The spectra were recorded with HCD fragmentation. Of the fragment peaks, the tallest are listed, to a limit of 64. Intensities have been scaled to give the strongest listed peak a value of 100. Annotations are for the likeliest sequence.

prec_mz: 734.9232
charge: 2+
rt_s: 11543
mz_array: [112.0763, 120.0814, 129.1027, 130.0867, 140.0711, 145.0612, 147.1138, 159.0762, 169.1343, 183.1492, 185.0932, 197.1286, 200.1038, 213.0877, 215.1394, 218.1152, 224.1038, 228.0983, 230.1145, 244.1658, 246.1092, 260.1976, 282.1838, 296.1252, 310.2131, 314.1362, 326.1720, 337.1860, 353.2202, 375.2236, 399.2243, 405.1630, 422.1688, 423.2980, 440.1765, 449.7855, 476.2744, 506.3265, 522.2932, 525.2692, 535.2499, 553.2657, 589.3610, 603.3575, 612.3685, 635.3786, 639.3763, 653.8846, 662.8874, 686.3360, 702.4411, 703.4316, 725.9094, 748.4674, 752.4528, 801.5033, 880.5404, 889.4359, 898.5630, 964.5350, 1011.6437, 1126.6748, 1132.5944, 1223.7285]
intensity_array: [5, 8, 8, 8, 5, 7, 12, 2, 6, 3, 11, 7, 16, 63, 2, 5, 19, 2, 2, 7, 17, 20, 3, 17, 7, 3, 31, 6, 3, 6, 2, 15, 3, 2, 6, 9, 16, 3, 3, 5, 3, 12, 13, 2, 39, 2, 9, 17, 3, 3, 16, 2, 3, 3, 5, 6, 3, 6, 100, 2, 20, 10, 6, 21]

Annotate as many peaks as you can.
147.11 y1, 260.20 y2, 375.22 y3, 476.27 y4, 589.36 y5, 702.44 y6, 801.50 y7, 898.56 y8, 449.79 y8²⁺, 1011.64 y9, 506.33 y9²⁺, 1126.67 y10, 1223.73 y11, 612.37 y11²⁺, 662.89 y12²⁺, 145.06 b2, 246.11 b3, 129.10 y1-H2O, 130.09 y1-NH3, 603.36 y11-H2O²⁺, 653.88 y12-H2O²⁺, 228.10 b3-H2O, 440.18 b5-H2O, 553.27 b6-H2O, 218.12 a3, 725.91 precursor-H2O²⁺, 159.08 internal GT, 169.13 internal PV-CO, 185.09 internal PD-CO, 197.13 internal PV, 213.09 internal PD, 215.14 internal LT, 296.13 internal TPD-H2O, 310.21 internal LPV, 314.14 internal TPD, 326.17 internal PDL, 423.30 internal LPVL, 522.29 internal PDLPV, 635.38 internal PDLPVL, 639.38 internal PVLLTD

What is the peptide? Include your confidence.
#1 SGTPDLPVLLTDLK (99%)

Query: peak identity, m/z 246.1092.
That's b3 at m/z 246.1092, in other words the first 3 residues (SGT), charge 1+.